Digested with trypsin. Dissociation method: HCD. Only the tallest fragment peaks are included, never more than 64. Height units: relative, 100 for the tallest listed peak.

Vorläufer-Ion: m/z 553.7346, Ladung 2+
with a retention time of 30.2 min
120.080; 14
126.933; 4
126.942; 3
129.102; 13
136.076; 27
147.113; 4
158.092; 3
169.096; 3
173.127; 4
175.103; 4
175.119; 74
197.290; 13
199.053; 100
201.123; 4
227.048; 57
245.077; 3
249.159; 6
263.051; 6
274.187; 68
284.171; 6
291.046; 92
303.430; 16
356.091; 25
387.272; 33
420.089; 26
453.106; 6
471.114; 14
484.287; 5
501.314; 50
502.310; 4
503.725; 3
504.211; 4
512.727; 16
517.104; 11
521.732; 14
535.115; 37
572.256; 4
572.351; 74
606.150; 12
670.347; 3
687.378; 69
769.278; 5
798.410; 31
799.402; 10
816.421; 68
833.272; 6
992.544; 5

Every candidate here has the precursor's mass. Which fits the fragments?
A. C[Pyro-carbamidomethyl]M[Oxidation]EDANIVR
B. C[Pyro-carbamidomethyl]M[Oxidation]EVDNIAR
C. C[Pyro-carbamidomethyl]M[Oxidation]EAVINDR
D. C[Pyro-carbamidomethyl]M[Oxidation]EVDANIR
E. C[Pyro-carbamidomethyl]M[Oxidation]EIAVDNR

It's A: C[Pyro-carbamidomethyl]M[Oxidation]EDANIVR. Counting the matched b and y ions gives 12 for A, 5 for B, 5 for C, 5 for D and 5 for E.

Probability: 90%
Fragment annotation: 158.092 is y1-NH3; 175.119 is y1; 227.048 is b2-CH4SO; 245.077 is int. ED; 263.051 is a2; 274.187 is y2; 291.046 is b2; 356.091 is b3-CH4SO; 387.272 is y3; 420.089 is b3; 471.114 is b4-CH4SO; 484.287 is y4-NH3; 501.314 is y4; 517.104 is b4-H2O; 521.732 is precursor-CH4SO++; 535.115 is b4; 572.351 is y5; 606.150 is b5; 670.347 is y6-NH3; 687.378 is y6; 769.278 is b7-CH4SO; 798.410 is y7-H2O; 816.421 is y7; 833.272 is b7